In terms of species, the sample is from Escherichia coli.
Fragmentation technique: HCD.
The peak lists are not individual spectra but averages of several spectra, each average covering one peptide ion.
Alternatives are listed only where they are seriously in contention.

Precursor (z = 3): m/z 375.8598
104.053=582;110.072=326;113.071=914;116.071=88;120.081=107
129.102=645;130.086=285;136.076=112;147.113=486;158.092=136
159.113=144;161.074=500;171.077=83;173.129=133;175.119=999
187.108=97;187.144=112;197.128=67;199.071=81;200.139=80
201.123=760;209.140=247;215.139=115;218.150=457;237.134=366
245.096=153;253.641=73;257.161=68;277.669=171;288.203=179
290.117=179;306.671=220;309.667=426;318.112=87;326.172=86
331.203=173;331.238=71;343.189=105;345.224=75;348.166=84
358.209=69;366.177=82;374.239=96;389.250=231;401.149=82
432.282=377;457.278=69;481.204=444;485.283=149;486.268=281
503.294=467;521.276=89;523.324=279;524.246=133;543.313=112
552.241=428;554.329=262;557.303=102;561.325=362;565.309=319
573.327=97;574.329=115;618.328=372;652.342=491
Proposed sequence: HVEDAANTLR (near certain, 99%)
Mods: none; Formula: C46H76N16O17; Calculated monoisotopic mass: 1124.5574 Da; Cleavages seen: 8 of 9; Organism: Escherichia coli; Order not fixed by the main ion series: H1-V2
Fragment matches: H immonium (110.072), y1-NH3 (158.092), y1 (175.119), a2 (209.140), b2 (237.134), y2 (288.203), b3-H2O (348.166), b3 (366.177), y3 (389.250), b4 (481.204), y4-H2O (485.283), y4-NH3 (486.268), y4 (503.294), a5 (524.246), b5 (552.241), y5-NH3 (557.303), y5 (574.329)